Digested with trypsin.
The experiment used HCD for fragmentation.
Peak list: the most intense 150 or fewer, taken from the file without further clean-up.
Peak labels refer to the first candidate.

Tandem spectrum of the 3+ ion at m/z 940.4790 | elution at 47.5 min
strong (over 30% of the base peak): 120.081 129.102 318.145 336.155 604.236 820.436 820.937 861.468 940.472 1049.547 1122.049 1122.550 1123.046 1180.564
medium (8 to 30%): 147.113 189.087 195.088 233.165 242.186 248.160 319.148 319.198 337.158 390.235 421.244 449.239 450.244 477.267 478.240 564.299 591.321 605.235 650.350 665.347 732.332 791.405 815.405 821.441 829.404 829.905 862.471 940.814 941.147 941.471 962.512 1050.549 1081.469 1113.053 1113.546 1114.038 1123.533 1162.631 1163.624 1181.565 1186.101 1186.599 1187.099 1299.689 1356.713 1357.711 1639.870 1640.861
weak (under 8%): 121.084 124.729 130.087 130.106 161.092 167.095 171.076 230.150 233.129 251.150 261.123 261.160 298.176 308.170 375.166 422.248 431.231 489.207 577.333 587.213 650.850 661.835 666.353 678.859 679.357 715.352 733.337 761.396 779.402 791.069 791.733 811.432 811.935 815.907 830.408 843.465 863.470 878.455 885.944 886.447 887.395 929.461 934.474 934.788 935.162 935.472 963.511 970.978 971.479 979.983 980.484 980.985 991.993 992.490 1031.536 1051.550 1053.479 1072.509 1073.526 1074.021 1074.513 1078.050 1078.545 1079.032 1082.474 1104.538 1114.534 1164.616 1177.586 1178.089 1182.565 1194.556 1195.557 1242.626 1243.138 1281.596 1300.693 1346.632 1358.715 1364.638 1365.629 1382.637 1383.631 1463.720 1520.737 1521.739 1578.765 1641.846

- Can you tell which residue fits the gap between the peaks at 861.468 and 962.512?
  Measured gap 101.044 versus residue mass 101.048: a match to threonine (T).

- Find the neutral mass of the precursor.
  2818.415 Da, the result of (m/z minus 1.00728) times 3.

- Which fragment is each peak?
  immonium F 120.081, immonium F iso1 121.084, y1-H2O+ 129.102, y1-NH3+ 130.087, y1-H2O+ iso1 130.106, y1+ 147.113, a2+ 161.092, int GH-CO 167.095, b2-H2O+ 171.076, b2+ 189.087, int GH 195.088, y2-H2O+ 230.150, int PY-CO 233.129, int FI-CO 233.165, int IK 242.186, y2+ 248.160, int HL 251.150, int PY 261.123, int FI 261.160, int TPV 298.176, int GHL 308.170, b3-H2O+ 318.145, b3-H2O+ iso1 319.148, y3+ 319.198, b3+ 336.155, b3+ iso1 337.158, int PYN 375.166, y4+ 390.235, a4+ 421.244, a4+ iso1 422.248, b4+ 449.239, b4+ iso1 450.244, y5+ 477.267, int PSVGH 478.240, int PYNN 489.207, y6+ 564.299, b5+ 577.333, int PSVGHL 591.321, int PYNND 604.236, int PYNND iso1 605.235, y13++ 650.350, y13++ iso1 650.850, y7+ 665.347, y7+ iso1 666.353, y14++ 678.859, y14++ iso1 679.357, y17-H2O++ 811.432, y17-H2O++ iso1 811.935, y17++ 820.436, y17++ iso1 820.937, y17++ iso2 821.441, b15++ 829.404, b15++ iso1 829.905, b15++ iso2 830.408, y9-H2O+ 843.465, y9+ 861.468, y9+ iso1 862.471, y9+ iso2 863.470, b16++ 885.944, b16++ iso1 886.447, b17++ 929.461, p-H2O+++ 934.474, y10+ 962.512, y10+ iso1 963.511, b18-H2O++ 970.978, b18-H2O++ iso1 971.479, b18++ 979.983, b18++ iso1 980.484, b18++ iso2 980.985, y20++ 991.993, y20++ iso1 992.490, y11-H2O+ 1031.536, y11+ 1049.547, y11+ iso1 1050.549, y11+ iso2 1051.550, y21++ 1073.526, y21++ iso1 1074.021, y21++ iso2 1074.513, b20++ 1078.050, b20++ iso1 1078.545, y22-H2O++ 1113.053, y22-H2O++ iso1 1113.546, y22-H2O++ iso2 1114.038, y22-H2O++ iso3 1114.534, y22++ 1122.049, y22++ iso1 1122.550, y22++ iso2 1123.046, y12+ 1162.631, y12+ iso1 1163.624, y23-NH3++ 1177.586, y23-NH3++ iso1 1178.089, b10+ 1180.564, b10+ iso1 1181.565, b10+ iso2 1182.565, y23++ 1186.101, y23++ iso1 1186.599, y23++ iso2 1187.099, y13+ 1299.689, y13+ iso1 1300.693, b12-H2O+ 1346.632, y14+ 1356.713, y14+ iso1 1357.711, y14+ iso2 1358.715, b12+ 1364.638, b13+ 1463.720, b14+ 1520.737, b14+ iso1 1521.739, y17+ 1639.870, y17+ iso1 1640.861

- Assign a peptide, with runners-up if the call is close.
  TSFIKPYNNDPSVGHLSTPVTSSAATK
Match probability: 0.99

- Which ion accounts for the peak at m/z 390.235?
  At m/z 390.235: y4+, corresponding to the last 4 residues (AATK), charge 1+.

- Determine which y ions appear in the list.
  y1, y2, y3, y4, y5, y6, y7, y9, y10, y11, y12, y13, y14, y17, y20, y21, y22 and y23.

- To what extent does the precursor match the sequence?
  Calculation gives m/z 940.4785, hence an error of +0.5 ppm.